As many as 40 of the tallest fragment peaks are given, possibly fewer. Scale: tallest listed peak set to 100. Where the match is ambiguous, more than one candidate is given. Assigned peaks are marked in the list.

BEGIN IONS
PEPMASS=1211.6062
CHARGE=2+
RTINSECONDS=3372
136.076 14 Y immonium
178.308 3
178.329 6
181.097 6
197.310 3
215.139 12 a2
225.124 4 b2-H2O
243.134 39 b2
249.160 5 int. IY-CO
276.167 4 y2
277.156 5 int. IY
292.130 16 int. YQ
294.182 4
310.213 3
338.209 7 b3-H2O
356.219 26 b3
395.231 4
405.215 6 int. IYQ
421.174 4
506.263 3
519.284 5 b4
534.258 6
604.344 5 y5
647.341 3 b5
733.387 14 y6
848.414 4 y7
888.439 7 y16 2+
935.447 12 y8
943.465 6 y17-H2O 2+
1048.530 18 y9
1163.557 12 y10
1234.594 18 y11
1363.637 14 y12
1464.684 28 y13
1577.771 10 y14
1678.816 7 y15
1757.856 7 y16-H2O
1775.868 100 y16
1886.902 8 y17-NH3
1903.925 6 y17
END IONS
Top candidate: ELIYQPTLTEADLSDEQTVTR, 99%
Modifications: none
Precursor error: +2.8 ppm
Backbone bonds with an ion: 16 of 20
Measured neutral mass: 2421.198 Da
Order not shown by the fragments: E1-L2, Q17-V19, T20-R21

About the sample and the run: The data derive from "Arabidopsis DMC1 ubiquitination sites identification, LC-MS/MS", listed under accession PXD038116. Recorded for this sample: organism: Arabidopsis thaliana; material: recombinant DMC1 protein purified from Escherichia coli; treatment: in vitro ubiquitination assay. Peptides were generated by digestion with trypsin. The mass spectrometer used for acquisition was Orbitrap Fusion Lumos.